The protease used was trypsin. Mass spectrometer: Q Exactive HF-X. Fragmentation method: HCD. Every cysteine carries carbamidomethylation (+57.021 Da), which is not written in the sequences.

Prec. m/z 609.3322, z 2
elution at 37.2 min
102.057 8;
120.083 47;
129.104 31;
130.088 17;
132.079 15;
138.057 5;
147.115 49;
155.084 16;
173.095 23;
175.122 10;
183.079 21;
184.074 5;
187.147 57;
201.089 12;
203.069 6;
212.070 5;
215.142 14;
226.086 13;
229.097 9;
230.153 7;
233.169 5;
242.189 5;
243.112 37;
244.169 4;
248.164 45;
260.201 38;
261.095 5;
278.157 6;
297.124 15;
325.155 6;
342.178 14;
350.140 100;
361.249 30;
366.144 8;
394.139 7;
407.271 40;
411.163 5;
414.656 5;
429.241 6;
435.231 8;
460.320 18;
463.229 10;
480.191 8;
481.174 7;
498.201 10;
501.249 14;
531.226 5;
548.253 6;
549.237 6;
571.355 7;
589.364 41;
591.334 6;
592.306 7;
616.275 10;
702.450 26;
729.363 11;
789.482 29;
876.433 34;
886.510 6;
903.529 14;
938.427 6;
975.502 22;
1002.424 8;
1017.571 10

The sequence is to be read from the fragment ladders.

Charge 2+ and m/z 609.3322 put the neutral mass of the precursor at 1216.650 Da.

y ladder as read from the C-terminus, with water plus a proton (19.018) as the base:
y1 147.115: +128.097 = K
y2 248.164: +101.049 = T
y3 361.249: +113.085 = L/I
y4 460.320: +99.071 = V
y5 589.364: +129.044 = E
y6 702.450: +113.086 = L/I
y7 789.482: +87.032 = S
y8 903.529: +114.047 = N
y9 1017.571: +114.042 = N
Beyond the last y ion, up to the whole peptide (MH+): 200.09 = a gap that could be A + E

What the steps support is [200.09]NNSLEVLTK; they leave the rest open. Read L as L or I.

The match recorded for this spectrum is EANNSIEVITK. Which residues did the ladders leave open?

Gap 200.09 -> EA (200.080)
Peptide mass: 1216.630 Da (calculated).

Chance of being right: 99%
Fragment ions:
- a1, 102.057
- y1-H2O, 129.104
- y1-NH3, 130.088
- y1, 147.115
- a2, 173.095
- b2-H2O, 183.079
- b2, 201.089
- y2-H2O, 230.153
- y2, 248.164
- b3-H2O, 297.124
- y3, 361.249
- int SIEV, 429.241
- y4, 460.320
- b5-H2O, 498.201
- y5-H2O, 571.355
- y5, 589.364
- y6, 702.450
- y7, 789.482
- y8, 903.529
- y9, 1017.571
Looks chimeric with: NQVFIDNPDR (2+, m/z 609.31): y1 175.122, b2 243.112, y4 501.249, y5 616.275, y6 729.363, y7 876.433, y8 975.502